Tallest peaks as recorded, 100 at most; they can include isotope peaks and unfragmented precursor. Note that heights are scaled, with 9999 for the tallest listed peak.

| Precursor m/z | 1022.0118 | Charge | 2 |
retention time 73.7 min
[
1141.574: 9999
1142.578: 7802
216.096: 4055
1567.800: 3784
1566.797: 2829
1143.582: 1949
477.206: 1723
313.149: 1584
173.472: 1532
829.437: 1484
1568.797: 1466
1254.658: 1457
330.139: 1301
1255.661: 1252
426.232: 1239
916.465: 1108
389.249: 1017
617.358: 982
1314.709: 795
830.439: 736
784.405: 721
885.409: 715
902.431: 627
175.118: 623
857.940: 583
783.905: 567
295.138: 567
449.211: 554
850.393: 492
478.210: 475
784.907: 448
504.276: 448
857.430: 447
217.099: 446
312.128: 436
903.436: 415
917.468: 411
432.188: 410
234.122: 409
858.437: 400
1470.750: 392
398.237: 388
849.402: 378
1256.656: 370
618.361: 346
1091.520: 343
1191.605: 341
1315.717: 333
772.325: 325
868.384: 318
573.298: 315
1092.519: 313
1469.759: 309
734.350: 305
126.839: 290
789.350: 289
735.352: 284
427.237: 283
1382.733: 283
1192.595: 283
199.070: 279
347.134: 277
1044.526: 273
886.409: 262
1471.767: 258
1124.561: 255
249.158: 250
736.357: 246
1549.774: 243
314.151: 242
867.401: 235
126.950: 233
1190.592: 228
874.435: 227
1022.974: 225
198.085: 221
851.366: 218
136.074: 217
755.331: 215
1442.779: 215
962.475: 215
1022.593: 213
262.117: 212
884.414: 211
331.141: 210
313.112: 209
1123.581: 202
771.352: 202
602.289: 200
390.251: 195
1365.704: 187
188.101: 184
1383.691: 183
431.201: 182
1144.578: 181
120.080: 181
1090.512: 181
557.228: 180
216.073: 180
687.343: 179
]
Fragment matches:
y1 175.118
y3 389.249
y4 504.276
y5 617.358
y7 829.437
y8 916.465
y9 1044.526
y10 1141.574
y11 1254.658
y13 1469.759
y14 1566.797
y14^2 783.905
y15^2 857.430
b2 216.096
b3 330.139
b4 477.206
b7 789.350
b8 902.431
y10-NH3 1124.561
y12-NH3 1365.704
y14-NH3 1549.774
b2-H2O 198.085
b2-NH3 199.070
b3-H2O 312.128
b3-NH3 313.112
b5-NH3 557.228
b7-NH3 772.325
b8-H2O 884.414
b8-NH3 885.409
a2 188.101
a4 449.211
a8 874.435
NF-CO internal 234.122
NF internal 262.117
PSQ-H2O internal 295.138
PSQ internal 313.149
PSQL internal 426.232
F immonium 120.080
b2 13C 217.099
PSQ internal 13C 314.151
b3 13C 331.141
y3 13C 390.251
PSQL internal 13C 427.237
b4 13C 478.210
y5 13C 618.361
y14^2 13C 784.405
y14^2 13C2 784.907
y7 13C 830.439
b8-NH3 13C 886.409
b8 13C 903.436
y8 13C 917.468
y10 13C 1142.578
y10 13C2 1143.582
y10 13C3 1144.578
y11 13C 1255.661
y11 13C2 1256.656
y13 13C 1470.750
y14 13C 1567.800
y14 13C2 1568.797
Possible sequences:
1) NTNFPSQLPQSPDIDTLR [high]
Modifications: none
Molecular formula: C88H139N25O31
Bonds covered: 13 of 17
Protein: alpha-glucosidase (ROHU_027176, A0A498MAV4)
Organism: Labeo rohita
Measured neutral mass: 2042.009 Da
Order not fixed by the main ion series: N1-T2, S6-Q7, P12-D13, T16-L17

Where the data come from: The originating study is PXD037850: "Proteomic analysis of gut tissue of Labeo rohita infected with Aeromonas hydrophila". Biological source: Labeo rohita. Proteomic comparison of intestine tissue of Labeo rohita (rohu) infected with Aeromonas hydrophila versus PBS-injected controls, sampled 48 hours after challenge. Label-free discovery proteomics on four pooled samples per group, with targeted SRM validation. Conditions of this sample: material: intestine tissue; treatment: vehicle (PBS injection); time: 48 hours post infection. The protease here was trypsin. The instrument in this experiment was Orbitrap Fusion; ions were fragmented by HCD.